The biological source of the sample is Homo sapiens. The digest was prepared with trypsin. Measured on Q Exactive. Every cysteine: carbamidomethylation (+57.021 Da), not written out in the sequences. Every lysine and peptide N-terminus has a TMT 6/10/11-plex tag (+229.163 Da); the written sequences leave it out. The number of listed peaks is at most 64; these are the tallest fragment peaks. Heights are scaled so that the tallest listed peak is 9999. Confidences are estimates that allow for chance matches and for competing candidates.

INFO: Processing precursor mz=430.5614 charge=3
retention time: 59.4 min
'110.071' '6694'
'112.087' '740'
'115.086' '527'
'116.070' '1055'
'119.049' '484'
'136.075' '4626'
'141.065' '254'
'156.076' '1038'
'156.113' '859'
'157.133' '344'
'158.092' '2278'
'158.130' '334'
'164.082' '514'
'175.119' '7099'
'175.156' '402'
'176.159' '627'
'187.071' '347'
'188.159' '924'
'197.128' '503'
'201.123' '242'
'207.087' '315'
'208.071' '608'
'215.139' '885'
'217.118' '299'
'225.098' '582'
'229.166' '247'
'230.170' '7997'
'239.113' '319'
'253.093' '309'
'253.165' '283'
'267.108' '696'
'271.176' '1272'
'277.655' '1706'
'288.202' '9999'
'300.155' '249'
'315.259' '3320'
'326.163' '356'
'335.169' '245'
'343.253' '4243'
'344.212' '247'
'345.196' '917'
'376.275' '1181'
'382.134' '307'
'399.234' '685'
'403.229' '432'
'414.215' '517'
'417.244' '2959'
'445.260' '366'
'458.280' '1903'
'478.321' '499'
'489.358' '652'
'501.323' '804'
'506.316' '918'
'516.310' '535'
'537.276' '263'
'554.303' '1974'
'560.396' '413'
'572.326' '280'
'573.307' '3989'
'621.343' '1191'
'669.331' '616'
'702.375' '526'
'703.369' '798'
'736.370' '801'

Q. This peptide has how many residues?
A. Number of residues: 8.

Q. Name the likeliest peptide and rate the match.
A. LYN[Deamidated]N[Deamidated]HEIR (prob. 0.99)

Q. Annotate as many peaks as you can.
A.
110.071 → imm. H
112.087 → imm. R-NH3
136.075 → imm. Y
158.092 → y1-NH3
175.119 → y1
225.098 → int N[Deamidated]H-CO
230.170 → whole tag
239.113 → int HE-CO
253.093 → int N[Deamidated]H
267.108 → int HE
271.176 → y2-NH3
277.655 → y4^2
288.202 → y2
315.259 → a1
326.163 → y5-H2O^2
335.169 → y5^2
343.253 → b1
382.134 → int N[Deamidated]HE
399.234 → y3-H2O
417.244 → y3
478.321 → a2
506.316 → b2
537.276 → y4-NH3
554.303 → y4
621.343 → b3
669.331 → y5
736.370 → b4

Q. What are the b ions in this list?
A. b1, b2, b3 and b4.

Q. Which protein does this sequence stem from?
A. Heterogeneous nuclear ribonucleoprotein Q (SYNCRIP, O60506), residues 222 to 229.